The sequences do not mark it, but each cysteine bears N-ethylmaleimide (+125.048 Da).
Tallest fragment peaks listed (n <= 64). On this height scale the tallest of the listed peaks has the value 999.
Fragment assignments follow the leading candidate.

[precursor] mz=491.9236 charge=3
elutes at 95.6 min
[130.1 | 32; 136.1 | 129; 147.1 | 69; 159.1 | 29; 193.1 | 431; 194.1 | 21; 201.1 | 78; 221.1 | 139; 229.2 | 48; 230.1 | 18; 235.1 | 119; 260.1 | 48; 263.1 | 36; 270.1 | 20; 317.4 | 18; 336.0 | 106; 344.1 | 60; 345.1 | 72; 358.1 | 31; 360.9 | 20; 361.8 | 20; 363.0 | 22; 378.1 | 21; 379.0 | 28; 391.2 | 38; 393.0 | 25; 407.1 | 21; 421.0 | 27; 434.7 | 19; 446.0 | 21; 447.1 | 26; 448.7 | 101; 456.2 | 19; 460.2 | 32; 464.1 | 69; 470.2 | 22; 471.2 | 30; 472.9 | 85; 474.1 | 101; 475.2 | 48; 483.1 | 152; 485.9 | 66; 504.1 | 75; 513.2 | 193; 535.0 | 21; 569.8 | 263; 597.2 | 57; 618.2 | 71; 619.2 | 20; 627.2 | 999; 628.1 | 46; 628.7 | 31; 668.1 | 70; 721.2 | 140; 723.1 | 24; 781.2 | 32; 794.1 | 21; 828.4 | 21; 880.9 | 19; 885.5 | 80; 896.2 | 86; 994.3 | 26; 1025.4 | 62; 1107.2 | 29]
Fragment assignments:
136.1,imm. Y
147.1,y1
193.1,a2
221.1,b2
260.1,y2
336.0,b3
391.2,y7^2
448.7,y8^2
460.2,y4
472.9,y12^3
513.2,y9^2
569.8,y10^2
597.2,y5
627.2,y11^2
781.2,y7
896.2,y8
1025.4,y9
Peptide call: GYDLEDLAHSIIK 0.99
Modified residues: none
Molecular formula: C66H104N16O22
Intensity explained: 59%
Cleavages seen: 10 of 12
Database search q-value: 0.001
Observed mass: 1472.749 Da

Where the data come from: Cleavage enzyme: trypsin. Run on Orbitrap Fusion Lumos, fragmented with HCD. Expect fragment mass errors of up to 0.5 m/z.